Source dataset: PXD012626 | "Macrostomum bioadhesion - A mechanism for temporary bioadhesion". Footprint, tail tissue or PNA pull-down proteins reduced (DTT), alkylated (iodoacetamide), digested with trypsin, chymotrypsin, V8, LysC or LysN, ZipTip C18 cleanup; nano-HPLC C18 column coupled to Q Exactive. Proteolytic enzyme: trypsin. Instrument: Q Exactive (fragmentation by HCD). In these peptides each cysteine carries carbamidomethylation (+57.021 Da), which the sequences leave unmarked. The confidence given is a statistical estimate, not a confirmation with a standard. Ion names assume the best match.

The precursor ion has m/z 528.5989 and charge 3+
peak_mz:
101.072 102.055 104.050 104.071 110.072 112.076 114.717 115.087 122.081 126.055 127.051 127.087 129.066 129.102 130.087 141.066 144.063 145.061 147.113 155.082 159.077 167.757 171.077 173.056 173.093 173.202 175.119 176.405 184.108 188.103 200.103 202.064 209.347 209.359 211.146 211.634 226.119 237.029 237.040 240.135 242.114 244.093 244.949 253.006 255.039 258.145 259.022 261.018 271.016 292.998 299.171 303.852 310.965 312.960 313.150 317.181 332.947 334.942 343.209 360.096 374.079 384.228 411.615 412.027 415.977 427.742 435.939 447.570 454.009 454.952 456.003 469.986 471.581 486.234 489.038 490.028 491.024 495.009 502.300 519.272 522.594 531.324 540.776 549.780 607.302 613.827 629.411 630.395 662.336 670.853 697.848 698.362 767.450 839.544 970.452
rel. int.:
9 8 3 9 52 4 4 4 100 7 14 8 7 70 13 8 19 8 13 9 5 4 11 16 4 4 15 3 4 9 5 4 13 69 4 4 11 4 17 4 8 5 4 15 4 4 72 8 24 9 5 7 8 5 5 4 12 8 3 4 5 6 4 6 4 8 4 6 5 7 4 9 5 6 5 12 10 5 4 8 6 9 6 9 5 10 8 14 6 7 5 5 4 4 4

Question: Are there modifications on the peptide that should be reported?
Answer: No modification to report.

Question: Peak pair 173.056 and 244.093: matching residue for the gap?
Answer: The peaks are 71.037 apart, matching alanine (A) with residue mass 71.037.

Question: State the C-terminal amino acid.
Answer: Residue: lysine (K).

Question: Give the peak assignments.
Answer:
m/z 147.113: y1 +K
m/z 531.324: y4 +RVE
m/z 630.395: y5 +V
m/z 767.450: y6 +H
m/z 384.228: y6++
m/z 427.742: y7++ +S
m/z 549.780: y9++ +DE
m/z 613.827: y10++ +K
m/z 670.853: y11++ +N
m/z 447.570: y11+++
m/z 173.056: b2 +GD
m/z 244.093: b3 +A
m/z 486.234: b5 +NK
m/z 129.102: y1-H2O
m/z 130.087: y1-NH3
m/z 258.145: y2-H2O
m/z 540.776: y9-H2O++
m/z 662.336: y11-NH3++
m/z 697.848: y12-NH3++
m/z 145.061: a2
m/z 522.594: p-H2O+++
m/z 102.055: immonium E
m/z 110.072: immonium H

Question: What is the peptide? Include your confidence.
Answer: GDANKDESHVRVEK
Reliability: high